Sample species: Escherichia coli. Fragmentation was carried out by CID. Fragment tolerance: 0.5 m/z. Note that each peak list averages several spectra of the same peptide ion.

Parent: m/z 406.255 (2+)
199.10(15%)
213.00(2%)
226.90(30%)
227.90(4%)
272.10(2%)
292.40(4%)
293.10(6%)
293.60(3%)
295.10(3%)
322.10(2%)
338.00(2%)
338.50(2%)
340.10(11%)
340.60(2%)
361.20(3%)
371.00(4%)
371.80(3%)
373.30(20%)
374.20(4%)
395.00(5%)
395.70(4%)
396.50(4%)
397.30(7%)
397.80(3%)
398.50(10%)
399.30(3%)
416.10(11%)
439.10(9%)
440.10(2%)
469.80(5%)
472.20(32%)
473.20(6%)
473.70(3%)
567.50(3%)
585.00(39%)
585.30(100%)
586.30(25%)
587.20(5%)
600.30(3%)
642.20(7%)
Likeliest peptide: LILTHSK (moderate)
Marked peaks: 199.10 [a2], 226.90 [b2], 322.10 [b3-H2O], 340.10 [b3], 371.00 [y3], 472.20 [y4], 473.20 [y4 13C], 585.30 [y5], 586.30 [y5 13C]